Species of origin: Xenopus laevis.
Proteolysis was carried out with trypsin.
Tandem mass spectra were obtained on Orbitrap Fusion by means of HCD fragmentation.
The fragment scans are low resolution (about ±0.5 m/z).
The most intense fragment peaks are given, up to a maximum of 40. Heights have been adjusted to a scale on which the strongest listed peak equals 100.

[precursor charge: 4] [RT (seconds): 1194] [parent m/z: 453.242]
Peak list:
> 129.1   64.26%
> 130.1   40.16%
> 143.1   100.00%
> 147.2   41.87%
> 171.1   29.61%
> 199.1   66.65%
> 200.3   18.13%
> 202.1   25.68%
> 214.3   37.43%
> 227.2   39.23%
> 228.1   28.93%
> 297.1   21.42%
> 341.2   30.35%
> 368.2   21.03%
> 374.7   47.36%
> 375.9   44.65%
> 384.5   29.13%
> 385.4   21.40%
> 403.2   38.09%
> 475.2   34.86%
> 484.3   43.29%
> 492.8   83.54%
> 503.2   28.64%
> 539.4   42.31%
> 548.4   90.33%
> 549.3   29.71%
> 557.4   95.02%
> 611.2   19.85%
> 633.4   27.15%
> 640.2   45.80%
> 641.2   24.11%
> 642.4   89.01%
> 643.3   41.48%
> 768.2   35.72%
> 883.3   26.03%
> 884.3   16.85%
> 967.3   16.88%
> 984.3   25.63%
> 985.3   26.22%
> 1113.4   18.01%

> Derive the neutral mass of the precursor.
Computed: 1808.939 Da. Method: (m/z − 1.00728) × 4.

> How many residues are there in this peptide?
Residues: 16.

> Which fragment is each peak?
- 557.4: y9^2
- 642.4: y11^2
- 492.8: y8^2
- 199.1: a2
- 129.1: y1-18
- 640.2: y5
- 147.2: y1
- 227.2: b2
- 768.2: y6 or b14^2
- 341.2: b3
- 171.1: b3^2
- 503.2: y4
- 633.4: y11-18^2
- 883.3: y7
- 984.3: y8
- 641.2: y5 M+1
- 1113.4: y9
- 884.3: y7 M+1

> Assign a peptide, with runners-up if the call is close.
ILNSVGIETDQHRAEK
How sure: 0.99
Close rivals: none

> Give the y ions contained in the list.
y1, y4, y5, y7, y8, y9 and y11.

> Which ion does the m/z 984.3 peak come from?
It is y8 at m/z 984.3: the last 8 residues (TDQHRAEK), charge 1+.

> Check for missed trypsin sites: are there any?
missed=1; after R13.